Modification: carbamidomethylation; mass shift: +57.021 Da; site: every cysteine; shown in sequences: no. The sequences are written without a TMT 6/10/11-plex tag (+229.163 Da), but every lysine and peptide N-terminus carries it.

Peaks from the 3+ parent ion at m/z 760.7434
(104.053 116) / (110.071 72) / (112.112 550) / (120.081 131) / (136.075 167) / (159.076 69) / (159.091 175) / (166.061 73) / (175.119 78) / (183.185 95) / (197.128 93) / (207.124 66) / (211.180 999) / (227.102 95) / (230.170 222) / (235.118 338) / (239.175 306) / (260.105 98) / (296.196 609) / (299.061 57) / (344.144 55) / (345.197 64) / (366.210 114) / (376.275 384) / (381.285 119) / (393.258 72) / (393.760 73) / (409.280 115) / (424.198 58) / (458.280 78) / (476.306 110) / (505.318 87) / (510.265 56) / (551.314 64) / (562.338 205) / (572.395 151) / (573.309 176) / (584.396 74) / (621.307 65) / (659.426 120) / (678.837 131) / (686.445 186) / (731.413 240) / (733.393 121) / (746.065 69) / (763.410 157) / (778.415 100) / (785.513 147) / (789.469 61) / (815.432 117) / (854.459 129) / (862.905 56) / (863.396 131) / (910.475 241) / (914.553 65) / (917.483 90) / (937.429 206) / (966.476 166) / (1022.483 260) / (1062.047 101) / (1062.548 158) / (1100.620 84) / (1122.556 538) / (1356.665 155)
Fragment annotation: immonium W at 159.091, tag ion at 230.170, b1 at 345.197, y1 at 376.275, b2 at 458.280, y3 at 572.395, b3 at 573.309, y4 at 659.426, y11++ at 733.393, b5 at 815.432, y13++ at 854.459
Proposed sequence: DLDIETPWGTLESPVK, carrying a sodium ion in place of a proton (+21.982 Da) at an undetermined site
Probability correct: 0.40
Alternatives: other, 0.60
Precursor neutral mass: 2279.208 Da

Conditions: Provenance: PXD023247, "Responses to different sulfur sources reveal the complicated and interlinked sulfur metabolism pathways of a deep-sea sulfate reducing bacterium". Species: Oceanidesulfovibrio marinus. Cleavage enzyme: trypsin. Fragmentation was carried out by HCD, with Q Exactive Plus as the instrument.